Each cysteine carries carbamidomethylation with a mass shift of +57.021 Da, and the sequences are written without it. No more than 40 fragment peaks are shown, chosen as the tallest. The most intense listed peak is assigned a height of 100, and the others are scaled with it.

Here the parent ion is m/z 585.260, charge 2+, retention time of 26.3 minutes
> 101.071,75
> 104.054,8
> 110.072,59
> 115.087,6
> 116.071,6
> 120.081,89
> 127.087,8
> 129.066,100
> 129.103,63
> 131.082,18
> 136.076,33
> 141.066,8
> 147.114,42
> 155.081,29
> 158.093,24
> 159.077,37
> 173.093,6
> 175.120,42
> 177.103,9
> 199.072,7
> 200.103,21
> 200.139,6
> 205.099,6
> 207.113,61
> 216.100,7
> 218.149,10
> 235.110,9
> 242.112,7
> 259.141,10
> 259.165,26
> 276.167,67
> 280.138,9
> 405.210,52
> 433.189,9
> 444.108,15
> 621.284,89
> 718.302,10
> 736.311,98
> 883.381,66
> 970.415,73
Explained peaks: 175.120 -> y1+ | 276.167 -> y2+ | 405.210 -> y3+ | 621.284 -> y5+ | 736.311 -> y6+ | 883.381 -> y7+ | 970.415 -> y8+ | 129.066 -> b2+ | 200.103 -> b3+ | 158.093 -> y1-NH3+ | 259.141 -> y2-NH3+ | 718.302 -> y6-H2O+ | 433.189 -> y7-H2O++ | 101.071 -> a2+ | 131.082 -> AS-CO internal | 141.066 -> AS-H2O internal | 159.077 -> AS internal | 207.113 -> SF-CO internal | 235.110 -> SF internal | 120.081 -> immonium F
Best hit: GAASFDTDETR (0.99)
Modified residues: none
Molecular formula: C47H72N14O21
Explained intensity: 72%
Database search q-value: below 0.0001
Order taken from the database: G1-A2, T7-D8

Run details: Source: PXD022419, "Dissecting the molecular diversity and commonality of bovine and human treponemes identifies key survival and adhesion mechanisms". Sample conditions: material: cell pellet. Enzyme: trypsin. Measurements were performed with Q Exactive as the instrument.